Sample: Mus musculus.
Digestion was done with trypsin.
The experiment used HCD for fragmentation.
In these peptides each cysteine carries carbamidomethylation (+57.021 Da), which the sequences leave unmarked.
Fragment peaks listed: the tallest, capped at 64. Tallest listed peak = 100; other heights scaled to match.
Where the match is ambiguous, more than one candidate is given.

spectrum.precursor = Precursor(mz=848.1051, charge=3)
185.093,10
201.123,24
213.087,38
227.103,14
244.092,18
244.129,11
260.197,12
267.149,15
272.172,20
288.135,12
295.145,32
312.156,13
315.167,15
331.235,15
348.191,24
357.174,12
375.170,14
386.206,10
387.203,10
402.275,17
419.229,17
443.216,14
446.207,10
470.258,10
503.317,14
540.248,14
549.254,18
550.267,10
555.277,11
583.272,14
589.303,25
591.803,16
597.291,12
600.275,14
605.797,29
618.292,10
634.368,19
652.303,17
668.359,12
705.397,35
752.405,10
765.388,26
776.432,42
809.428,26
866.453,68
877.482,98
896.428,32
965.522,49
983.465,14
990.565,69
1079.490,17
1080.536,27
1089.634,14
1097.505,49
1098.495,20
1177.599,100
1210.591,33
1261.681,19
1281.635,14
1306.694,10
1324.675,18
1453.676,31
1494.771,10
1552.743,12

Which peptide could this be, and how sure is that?
SDQALHLMSNLAGDVITAAMTAAIK
ID confidence: 0.99
Other contenders: none found

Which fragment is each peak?
260.20 = y2, 331.24 = y3, 402.28 = y4, 503.32 = y5, 705.40 = y7, 776.43 = y8, 877.48 = y9, 990.57 = y10, 1089.63 = y11, 1261.68 = y13, 652.30 = b6, 765.39 = b7, 896.43 = b8, 983.47 = b9, 1097.51 = b10, 549.25 = b10++, 1210.59 = b11, 605.80 = b11++, 1281.64 = b12, 1453.68 = b14, 1552.74 = b15, 1079.49 = b10-H2O, 540.25 = b10-H2O++, 597.29 = b11-NH3++, 244.09 = int DQ, 244.13 = int TAA, 315.17 = int SNL, 357.17 = int LAGD, 375.17 = int TAAM, 386.21 = int SNLA, 446.21 = int LMSN

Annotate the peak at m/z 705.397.
What appears at m/z 705.397 is y7, namely the last 7 residues (AMTAAIK), charge 1+.

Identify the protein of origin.
Reticulophagy regulator 1 (Retreg1, Q8VE91), residues 385 to 409.

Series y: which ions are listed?
y2, y3, y4, y5, y7, y8, y9, y10, y11 and y13.

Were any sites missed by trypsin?
No site was missed.